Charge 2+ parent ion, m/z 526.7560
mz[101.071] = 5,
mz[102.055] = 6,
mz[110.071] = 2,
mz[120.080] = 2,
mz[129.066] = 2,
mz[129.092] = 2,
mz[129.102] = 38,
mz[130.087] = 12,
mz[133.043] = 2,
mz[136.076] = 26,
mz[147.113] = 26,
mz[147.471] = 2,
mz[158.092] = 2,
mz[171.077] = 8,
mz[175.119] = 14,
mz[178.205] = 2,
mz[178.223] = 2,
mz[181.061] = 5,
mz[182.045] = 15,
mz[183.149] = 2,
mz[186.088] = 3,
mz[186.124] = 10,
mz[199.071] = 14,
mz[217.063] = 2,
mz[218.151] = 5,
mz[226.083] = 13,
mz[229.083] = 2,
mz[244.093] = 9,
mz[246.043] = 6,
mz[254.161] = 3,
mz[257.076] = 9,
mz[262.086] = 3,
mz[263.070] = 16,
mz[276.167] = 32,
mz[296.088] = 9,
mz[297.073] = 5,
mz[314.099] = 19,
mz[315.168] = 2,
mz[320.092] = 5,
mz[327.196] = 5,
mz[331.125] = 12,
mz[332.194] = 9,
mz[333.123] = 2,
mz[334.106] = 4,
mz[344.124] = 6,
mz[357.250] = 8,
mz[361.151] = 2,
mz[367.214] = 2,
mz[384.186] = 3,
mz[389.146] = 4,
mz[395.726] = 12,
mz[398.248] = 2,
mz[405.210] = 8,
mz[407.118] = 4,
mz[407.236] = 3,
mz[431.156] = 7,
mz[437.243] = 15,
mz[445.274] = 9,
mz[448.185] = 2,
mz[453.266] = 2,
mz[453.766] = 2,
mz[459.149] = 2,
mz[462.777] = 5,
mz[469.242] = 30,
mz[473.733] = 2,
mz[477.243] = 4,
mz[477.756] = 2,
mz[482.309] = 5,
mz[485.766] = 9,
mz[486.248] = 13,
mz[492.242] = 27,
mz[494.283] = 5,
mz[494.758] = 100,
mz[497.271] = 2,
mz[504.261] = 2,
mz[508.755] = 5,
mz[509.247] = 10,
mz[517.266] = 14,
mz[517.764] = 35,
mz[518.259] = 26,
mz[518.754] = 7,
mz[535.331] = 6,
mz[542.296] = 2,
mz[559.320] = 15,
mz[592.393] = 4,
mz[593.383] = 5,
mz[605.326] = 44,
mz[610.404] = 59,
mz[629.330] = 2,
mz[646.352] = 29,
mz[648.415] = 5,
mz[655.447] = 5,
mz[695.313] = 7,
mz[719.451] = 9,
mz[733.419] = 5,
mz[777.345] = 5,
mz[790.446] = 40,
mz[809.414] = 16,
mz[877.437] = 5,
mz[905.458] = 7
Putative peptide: DM(ox)GKLSETR
Probability correct: 0.99
Molecular formula: C41H73N13O17S | Theoretical neutral mass: 1051.4968 Da | Share of listed intensity explained: 38% | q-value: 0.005 | Observed mass: 1051.497 Da
Peaks accounted for:
m/z 175.119: y(1)
m/z 276.167: y(2)
m/z 405.210: y(3)
m/z 492.242: y(4)
m/z 605.326: y(5)
m/z 733.419: y(6)
m/z 367.214: y(6)++
m/z 790.446: y(7)
m/z 395.726: y(7)++
m/z 469.242: y(8)++
m/z 263.070: b(2)
m/z 320.092: b(3)
m/z 448.185: b(4)
m/z 777.345: b(7)
m/z 158.092: y(1)-NH3
m/z 437.243: y(8)-CH4SO++
m/z 199.071: b(2)-CH4SO
m/z 384.186: b(4)-CH4SO
m/z 431.156: b(4)-NH3
m/z 497.271: b(5)-CH4SO
m/z 494.758: parent-CH4SO++
m/z 102.055: imm E

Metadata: Recorded for this sample: run type: standard; material: synthetic tryptic peptide pool. Spectra from Orbitrap Fusion ETD, fragmentation method HCD. Sample: chemically synthesised peptides.